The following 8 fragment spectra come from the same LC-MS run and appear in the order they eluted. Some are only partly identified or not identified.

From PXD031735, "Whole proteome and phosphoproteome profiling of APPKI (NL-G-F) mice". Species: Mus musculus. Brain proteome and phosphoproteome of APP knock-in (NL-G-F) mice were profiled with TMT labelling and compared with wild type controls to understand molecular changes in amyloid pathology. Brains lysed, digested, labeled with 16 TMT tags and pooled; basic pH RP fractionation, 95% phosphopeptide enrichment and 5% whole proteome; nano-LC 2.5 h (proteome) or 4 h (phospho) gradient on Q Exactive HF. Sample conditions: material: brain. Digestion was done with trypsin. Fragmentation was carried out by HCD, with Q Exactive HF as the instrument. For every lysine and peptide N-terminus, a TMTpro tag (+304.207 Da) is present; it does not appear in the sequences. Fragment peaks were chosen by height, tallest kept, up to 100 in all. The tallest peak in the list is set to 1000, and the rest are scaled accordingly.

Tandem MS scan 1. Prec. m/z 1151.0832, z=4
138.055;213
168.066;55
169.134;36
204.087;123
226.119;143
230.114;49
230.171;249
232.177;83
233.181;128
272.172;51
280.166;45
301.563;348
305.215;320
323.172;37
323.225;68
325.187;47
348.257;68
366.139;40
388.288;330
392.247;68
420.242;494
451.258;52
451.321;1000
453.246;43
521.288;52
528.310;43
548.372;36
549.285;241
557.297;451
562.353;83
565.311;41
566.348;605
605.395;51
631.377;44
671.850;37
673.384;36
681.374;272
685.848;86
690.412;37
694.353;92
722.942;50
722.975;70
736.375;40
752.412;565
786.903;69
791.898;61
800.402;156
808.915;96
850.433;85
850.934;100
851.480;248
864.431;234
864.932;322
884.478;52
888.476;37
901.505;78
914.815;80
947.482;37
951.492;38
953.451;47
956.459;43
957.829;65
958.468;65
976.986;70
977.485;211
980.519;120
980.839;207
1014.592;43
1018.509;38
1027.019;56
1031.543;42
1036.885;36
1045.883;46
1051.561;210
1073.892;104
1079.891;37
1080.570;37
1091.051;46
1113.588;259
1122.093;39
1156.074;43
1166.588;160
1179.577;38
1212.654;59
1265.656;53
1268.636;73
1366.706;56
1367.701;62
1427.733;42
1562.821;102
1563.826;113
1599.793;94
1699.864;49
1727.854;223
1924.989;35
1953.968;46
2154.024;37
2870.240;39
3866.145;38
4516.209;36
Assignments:
226.119 → int QP
230.114 → int TQ
305.215 → cleaved tag
325.187 → int PQV
392.247 → a1
420.242 → b1
451.258 → b5^2+
451.321 → y1
453.246 → int QPQV
521.288 → a2
549.285 → b2
557.297 → b7^2+
562.353 → int EK
565.311 → int PVRPD
566.348 → y2
681.374 → y3
685.848 → b9^2+
690.412 → int QEK
736.375 → b10^2+
752.412 → y4
800.402 → b11^2+
851.480 → y5
864.431 → b12^2+
864.932 → b12^2+ M+1
884.478 → b5-NH3
901.505 → b5
976.986 → b14^2+
977.485 → b14^2+ M+1
980.519 → y6
1014.592 → int PQVQEK
1051.561 → y7
1113.588 → b7
1166.588 → y8
1265.656 → y9
1366.706 → y10
1367.701 → y10 M+1
1427.733 → y20-H2O^2+
1562.821 → y12
1563.826 → y12 M+1
1599.793 → b11
1699.864 → a12
1727.854 → b12
Proposed peptide: DEPVRPDQETQQPQVQEKES(+79.97)PVTVDAEVADDK via the M+2 peak (prob. 55%); DEPVRPDQETQQPQ(+0.98)VQEKES(+79.97)PVTVDAEVADDK via the M+1 peak (prob. 35%)
Either deamidation, or the instrument picked a heavier isotope.
Neutral mass: 4600.304 Da (M+2 peak)

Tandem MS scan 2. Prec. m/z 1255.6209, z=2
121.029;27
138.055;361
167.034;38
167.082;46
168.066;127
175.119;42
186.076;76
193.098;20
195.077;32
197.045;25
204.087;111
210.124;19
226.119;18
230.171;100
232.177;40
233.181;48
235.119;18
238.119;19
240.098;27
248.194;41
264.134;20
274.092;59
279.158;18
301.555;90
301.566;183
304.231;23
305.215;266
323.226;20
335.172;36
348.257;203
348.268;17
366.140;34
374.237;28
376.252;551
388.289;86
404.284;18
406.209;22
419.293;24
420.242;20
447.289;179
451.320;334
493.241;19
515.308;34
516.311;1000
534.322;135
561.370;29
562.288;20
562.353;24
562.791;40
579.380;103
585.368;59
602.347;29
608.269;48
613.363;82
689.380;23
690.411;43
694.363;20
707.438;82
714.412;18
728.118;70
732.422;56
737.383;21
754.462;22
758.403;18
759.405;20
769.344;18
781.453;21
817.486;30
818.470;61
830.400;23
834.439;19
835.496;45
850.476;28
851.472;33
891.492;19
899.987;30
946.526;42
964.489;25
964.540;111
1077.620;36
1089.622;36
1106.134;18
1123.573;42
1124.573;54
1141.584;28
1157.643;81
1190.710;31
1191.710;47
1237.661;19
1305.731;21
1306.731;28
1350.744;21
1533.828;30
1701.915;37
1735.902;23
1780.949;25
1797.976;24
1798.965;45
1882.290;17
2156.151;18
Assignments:
305.215 → cleaved tag
348.257 → a1
376.252 → b1
419.293 → a2
447.289 → b2
451.320 → y1
516.311 → b3-H3PO4
561.370 → y2-H2O
562.353 → y2-NH3
579.380 → y2
613.363 → b4-H3PO4
690.411 → y3-NH3
707.438 → y3
781.453 → b6-H3PO4
817.486 → y4-H2O
818.470 → y4-NH3
835.496 → y4
946.526 → y5-H2O
964.540 → y5
1077.620 → y6
1190.710 → y7
1191.710 → y7 M+1
1305.731 → y8
1306.731 → y8 M+1
1797.976 → y14-H3PO4
1798.965 → y14-H3PO4 M+1
Proposed peptide: AAS(+79.97)PPASAS(+79.97)DLIEQQQK via the M+1 peak (prob. 50%); AAS(+79.97)PPAS(+79.97)ASDLIEQQQK via the M+1 peak (prob. 45%)
The doubt is over which residue is modified.
Neutral mass: 2509.227 Da (M+1 peak)

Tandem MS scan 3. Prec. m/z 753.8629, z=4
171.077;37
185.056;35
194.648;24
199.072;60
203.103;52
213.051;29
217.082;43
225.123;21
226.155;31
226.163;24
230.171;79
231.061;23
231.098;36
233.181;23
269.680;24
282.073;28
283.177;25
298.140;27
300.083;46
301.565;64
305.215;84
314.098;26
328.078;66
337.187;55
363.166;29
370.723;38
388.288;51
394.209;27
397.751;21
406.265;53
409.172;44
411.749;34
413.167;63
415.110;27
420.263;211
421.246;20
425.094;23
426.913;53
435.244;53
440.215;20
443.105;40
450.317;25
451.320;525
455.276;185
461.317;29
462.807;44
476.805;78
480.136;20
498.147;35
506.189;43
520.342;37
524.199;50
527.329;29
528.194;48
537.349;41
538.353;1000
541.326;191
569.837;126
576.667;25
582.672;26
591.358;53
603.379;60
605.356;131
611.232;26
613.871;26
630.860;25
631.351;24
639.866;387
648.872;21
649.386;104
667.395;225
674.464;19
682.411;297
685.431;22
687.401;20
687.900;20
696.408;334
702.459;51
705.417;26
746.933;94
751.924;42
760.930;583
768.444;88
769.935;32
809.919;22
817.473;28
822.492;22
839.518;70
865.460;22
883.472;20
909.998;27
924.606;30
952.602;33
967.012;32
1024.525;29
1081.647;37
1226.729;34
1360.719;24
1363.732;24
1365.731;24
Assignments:
199.072 → int DT-H2O
203.103 → int TE-CO
217.082 → int DT
226.163 → y1^2+
231.061 → int DD
231.098 → int TE
269.680 → y2^2+
305.215 → cleaved tag
411.749 → b4-NH3^2+
420.263 → b4^2+
451.320 → y1
461.317 → b1
476.805 → b5^2+
520.342 → y2-H2O
538.353 → y2
541.326 → b6^2+
569.837 → b7^2+
605.356 → b8^2+
639.866 → b9-H3PO4^2+
649.386 → y3-H2O
667.395 → y3
674.464 → a3
685.431 → b3-NH3
696.408 → b10-H3PO4^2+
702.459 → b3
760.930 → b11-H3PO4^2+
768.444 → y4
809.919 → b11^2+
817.473 → b12-H3PO4^2+
822.492 → b4-NH3
839.518 → b4
865.460 → y5-H2O
883.472 → y5
924.606 → a5
952.602 → b5
1081.647 → b6
Proposed peptide: RQLHIEGAS(+79.97)LELS(+79.97)DDDTESK via the M+1 peak (prob. 98%)
Monoisotopic mass: 3010.4183 Da
Backbone bonds with an ion: 13 of 19
Neutral mass: 3011.422 Da (M+1 peak)
Stretches of unproven order: Q2-L3, S9-E11, L12-D15

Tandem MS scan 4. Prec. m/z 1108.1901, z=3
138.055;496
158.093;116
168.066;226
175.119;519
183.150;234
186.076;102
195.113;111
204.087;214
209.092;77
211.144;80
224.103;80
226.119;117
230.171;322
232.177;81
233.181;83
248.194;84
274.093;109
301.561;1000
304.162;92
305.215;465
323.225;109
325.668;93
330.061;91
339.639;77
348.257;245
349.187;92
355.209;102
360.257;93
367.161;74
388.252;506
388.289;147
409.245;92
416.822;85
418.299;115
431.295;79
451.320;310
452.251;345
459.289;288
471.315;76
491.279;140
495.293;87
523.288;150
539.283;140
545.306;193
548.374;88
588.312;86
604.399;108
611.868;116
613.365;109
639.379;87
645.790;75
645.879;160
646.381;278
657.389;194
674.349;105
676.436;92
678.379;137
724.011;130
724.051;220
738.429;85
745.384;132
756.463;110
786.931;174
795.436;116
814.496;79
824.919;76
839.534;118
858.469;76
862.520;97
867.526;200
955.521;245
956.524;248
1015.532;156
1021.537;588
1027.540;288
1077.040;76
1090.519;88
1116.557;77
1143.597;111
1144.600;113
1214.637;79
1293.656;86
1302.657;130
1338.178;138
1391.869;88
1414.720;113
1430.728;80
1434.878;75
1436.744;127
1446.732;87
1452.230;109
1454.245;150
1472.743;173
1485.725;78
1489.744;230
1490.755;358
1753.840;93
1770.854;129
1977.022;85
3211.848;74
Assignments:
158.093 → y1-NH3
175.119 → y1
304.162 → y2
305.215 → cleaved tag
452.251 → b1
459.289 → b2-CH4SO
495.293 → a2
523.288 → b2
545.306 → y4
674.349 → y5
745.384 → y6
858.469 → y7
955.521 → y8
956.524 → y8 M+1
1143.597 → y10
1144.600 → y10 M+1
1214.637 → y11
1489.744 → y14
1490.755 → y14 M+1
1770.854 → y17-H2O
Proposed peptide: M(+15.99)APT(+79.97)PIPTRS(+79.97)PSDSSTASTPIAEQIER via the M+2 peak (prob. 45%); M(+15.99)APT(+79.97)PIPTRSPS(+79.97)DSSTASTPIAEQIER via the M+2 peak (prob. 25%); M(+15.99)APTPIPTRS(+79.97)PS(+79.97)DSSTASTPIAEQIER via the M+2 peak (prob. 10%); M(+15.99)APT(+79.97)PIPT(+79.97)RSPSDSSTASTPIAEQIER via the M+2 peak (prob. 5%)
The doubt is over which residue is modified.
Neutral mass: 3321.548 Da (M+2 peak)

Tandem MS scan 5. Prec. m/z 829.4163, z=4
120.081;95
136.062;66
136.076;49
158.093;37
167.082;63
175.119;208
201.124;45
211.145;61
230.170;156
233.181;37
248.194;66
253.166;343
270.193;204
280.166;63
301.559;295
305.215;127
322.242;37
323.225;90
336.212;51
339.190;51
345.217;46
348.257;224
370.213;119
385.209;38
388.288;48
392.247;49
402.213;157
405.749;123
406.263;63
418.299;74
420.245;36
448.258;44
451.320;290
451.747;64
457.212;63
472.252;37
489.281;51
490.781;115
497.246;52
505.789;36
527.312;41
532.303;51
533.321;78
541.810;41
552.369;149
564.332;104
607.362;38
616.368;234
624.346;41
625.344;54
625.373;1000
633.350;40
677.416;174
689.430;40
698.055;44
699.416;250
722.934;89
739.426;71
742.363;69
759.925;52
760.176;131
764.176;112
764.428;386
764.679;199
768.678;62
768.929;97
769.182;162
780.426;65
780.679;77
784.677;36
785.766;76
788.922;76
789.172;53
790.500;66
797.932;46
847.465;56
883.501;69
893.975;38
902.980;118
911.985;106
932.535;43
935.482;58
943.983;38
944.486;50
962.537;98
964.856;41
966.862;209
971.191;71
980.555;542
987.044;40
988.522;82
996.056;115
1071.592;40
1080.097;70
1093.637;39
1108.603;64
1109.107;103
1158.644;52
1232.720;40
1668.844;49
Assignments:
158.093 → y1-NH3
175.119 → y1
305.215 → cleaved tag
339.190 → b3-H3PO4^2+
385.209 → int PSLS
472.252 → y4-NH3
489.281 → y4
490.781 → y9^2+
616.368 → y11-H2O^2+
625.373 → y11^2+
699.416 → y6
739.426 → y13^2+
847.465 → y15^2+
883.501 → y8
962.537 → y9-H2O
980.555 → y9
987.044 → y18-H2O^2+
996.056 → y18^2+
1071.592 → y20-NH3^2+
1080.097 → y20^2+
1108.603 → y21^2+
1109.107 → y21^2+ M+1
1232.720 → y11-NH3
Proposed peptide: M(+15.99)S(+79.97)RGS(+79.97)VGPAPSLSELDLRPPSPINLSR via the M+1 peak (prob. 80%); M(+15.99)S(+79.97)RGSVGPAPS(+79.97)LSELDLRPPSPINLSR via the M+1 peak (prob. 5%)
The doubt is over which residue is modified.
Neutral mass: 3313.636 Da (M+1 peak)

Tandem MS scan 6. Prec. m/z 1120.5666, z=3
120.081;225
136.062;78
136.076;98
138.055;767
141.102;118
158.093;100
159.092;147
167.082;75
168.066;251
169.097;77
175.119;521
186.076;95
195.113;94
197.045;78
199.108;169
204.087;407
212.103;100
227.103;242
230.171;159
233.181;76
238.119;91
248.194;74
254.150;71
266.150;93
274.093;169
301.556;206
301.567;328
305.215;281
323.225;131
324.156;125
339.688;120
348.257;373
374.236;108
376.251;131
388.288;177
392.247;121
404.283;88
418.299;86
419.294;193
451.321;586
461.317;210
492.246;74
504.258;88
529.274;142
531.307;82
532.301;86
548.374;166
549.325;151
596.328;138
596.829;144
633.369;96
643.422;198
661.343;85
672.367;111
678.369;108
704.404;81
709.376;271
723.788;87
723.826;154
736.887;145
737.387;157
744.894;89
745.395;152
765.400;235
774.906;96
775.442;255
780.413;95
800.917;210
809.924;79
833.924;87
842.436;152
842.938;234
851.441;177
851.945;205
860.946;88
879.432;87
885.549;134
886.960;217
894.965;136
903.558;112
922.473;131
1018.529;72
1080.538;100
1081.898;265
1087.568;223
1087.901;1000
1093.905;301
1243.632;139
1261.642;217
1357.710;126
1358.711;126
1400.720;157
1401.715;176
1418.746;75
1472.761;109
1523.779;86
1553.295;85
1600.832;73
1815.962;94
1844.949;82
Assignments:
120.081 → immonium F
158.093 → y1-NH3
175.119 → y1
305.215 → cleaved tag
339.688 → y5^2+
461.317 → b1
504.258 → int EAFR
532.301 → y4-NH3
549.325 → y4
596.328 → y10^2+
596.829 → y10^2+ M+1
643.422 → b3-H2O
661.343 → y5-NH3
672.367 → b10-H3PO4^2+
678.369 → y5
709.376 → y12^2+
736.887 → b11-H3PO4^2+
737.387 → b11-H3PO4^2+ M+1
744.894 → y13^2+
745.395 → y13^2+ M+1
765.400 → b12-H3PO4^2+
780.413 → y14^2+
800.917 → b13-H3PO4^2+
851.441 → b14-H3PO4^2+
851.945 → b14-H3PO4^2+ M+1
885.549 → b5-H2O
886.960 → b15-H3PO4^2+
894.965 → y17^2+
903.558 → b5
922.473 → b16-H3PO4^2+
1080.538 → y21^2+
1087.568 → prec-H3PO4^3+
1087.901 → prec-H3PO4^3+ M+1
1400.720 → y12-NH3
1401.715 → y12-NH3 M+1
1472.761 → b11-H3PO4
1600.832 → b13-H3PO4
Proposed peptide: RLSLES(+79.97)EGANEGATAAPELSALEEAFRR via the M+1 peak (prob. 70%); RLS(+79.97)LESEGANEGATAAPELSALEEAFRR via the M+1 peak (prob. 30%)
The doubt is over which residue is modified.
Neutral mass: 3358.678 Da (M+1 peak)

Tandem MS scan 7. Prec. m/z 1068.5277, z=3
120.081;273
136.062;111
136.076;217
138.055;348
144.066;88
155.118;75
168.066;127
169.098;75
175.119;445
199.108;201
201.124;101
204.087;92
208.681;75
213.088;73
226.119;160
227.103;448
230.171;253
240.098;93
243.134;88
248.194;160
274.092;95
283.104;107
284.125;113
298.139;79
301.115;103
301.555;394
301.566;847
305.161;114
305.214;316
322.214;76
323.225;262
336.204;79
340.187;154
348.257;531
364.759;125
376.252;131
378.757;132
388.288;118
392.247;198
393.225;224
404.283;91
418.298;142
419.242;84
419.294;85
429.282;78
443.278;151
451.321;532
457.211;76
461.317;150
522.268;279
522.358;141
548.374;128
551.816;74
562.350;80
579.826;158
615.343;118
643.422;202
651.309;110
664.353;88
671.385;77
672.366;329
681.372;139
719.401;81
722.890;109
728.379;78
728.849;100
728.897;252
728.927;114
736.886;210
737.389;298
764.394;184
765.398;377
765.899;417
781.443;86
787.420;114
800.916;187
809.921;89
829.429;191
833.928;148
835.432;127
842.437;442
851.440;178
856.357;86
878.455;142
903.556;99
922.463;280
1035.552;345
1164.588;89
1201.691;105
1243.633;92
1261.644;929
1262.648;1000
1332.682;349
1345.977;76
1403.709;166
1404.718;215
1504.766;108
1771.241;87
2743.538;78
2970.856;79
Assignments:
120.081 → immonium F
175.119 → y1
283.104 → int NEG-H2O
298.139 → int APE
301.115 → int NEG
305.161 → y2-NH3
305.214 → cleaved tag
322.214 → b3-H3PO4^2+
340.187 → int PEL
378.757 → b4-H3PO4^2+
393.225 → y3
443.278 → b5-H3PO4^2+
461.317 → b1
522.268 → y4
579.826 → b8-H3PO4^2+
615.343 → b9-H3PO4^2+
643.422 → b3-H3PO4
651.309 → y5
672.366 → b10-H3PO4^2+
736.886 → b11-H3PO4^2+
737.389 → b11-H3PO4^2+ M+1
764.394 → y6
765.398 → b12-H3PO4^2+
765.899 → b12-H3PO4^2+ M+1
800.916 → b13-H3PO4^2+
835.432 → y7
851.440 → b14-H3PO4^2+
922.463 → y8
1035.552 → y9
1164.588 → y10
1243.633 → y11-H2O
1261.644 → y11
1262.648 → y11 M+1
1332.682 → y12
1403.709 → y13
1404.718 → y13 M+1
1504.766 → y14
Proposed peptide: RLS(+79.97)LESEGANEGATAAPELSALEEAFR via the M+1 peak (prob. 98%)
Monoisotopic mass: 3201.5516 Da
Backbone bonds with an ion: 14 of 26
Neutral mass: 3202.561 Da (M+1 peak)
Stretches of unproven order: L2-A13, A25-F26

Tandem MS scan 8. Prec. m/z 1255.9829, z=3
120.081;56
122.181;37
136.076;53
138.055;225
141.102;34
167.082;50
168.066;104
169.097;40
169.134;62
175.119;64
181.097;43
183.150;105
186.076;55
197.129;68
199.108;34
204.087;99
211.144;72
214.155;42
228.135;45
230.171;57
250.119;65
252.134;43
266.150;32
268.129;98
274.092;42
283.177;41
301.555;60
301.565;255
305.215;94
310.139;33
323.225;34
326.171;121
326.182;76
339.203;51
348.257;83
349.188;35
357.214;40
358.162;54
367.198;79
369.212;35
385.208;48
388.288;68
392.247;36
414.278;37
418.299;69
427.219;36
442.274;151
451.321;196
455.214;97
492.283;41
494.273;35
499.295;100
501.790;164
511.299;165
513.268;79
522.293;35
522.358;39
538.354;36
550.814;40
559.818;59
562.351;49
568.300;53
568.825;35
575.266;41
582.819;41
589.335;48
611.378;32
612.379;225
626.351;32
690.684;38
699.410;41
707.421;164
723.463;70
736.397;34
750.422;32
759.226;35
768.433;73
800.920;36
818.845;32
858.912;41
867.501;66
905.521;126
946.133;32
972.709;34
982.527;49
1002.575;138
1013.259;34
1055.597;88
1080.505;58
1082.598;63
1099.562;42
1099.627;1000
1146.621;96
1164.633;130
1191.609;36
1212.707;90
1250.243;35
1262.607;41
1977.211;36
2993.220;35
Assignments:
175.119 → y1
266.150 → int PAP
305.215 → cleaved tag
326.171 → int PLD
326.182 → y3-NH3
358.162 → int LDE
385.208 → int PSTV
414.278 → a1
427.219 → int ELPS
442.274 → b1
455.214 → int PLDE
492.283 → int PPTPV
494.273 → y5-NH3
499.295 → b2
501.790 → y10^2+
511.299 → y5
513.268 → int PSTVQ
568.300 → int PLDEL
575.266 → b8-H3PO4^2+
589.335 → int PPPTPV
612.379 → b3
626.351 → int PSTVQL
699.410 → b4
707.421 → y7
768.433 → b5-H3PO4
858.912 → b13-H3PO4^2+
867.501 → b6-H3PO4
905.521 → y9
982.527 → b7-H3PO4
1002.575 → y10
1080.505 → b7
1082.598 → y11-NH3
1099.627 → y11
1212.707 → y12
1262.607 → b9-H3PO4
Proposed peptide: HGLSS(+79.97)VDS(+79.97)LPLDELPSTVQLLPPPTPVPAPAR via the M+1 peak (prob. 95%)
Monoisotopic mass: 3763.9164 Da
Backbone bonds with an ion: 12 of 31
Neutral mass: 3764.927 Da (M+1 peak)
Stretches of unproven order: S5-D7, S8-L20, P24-T25, P26-V27, P28-A31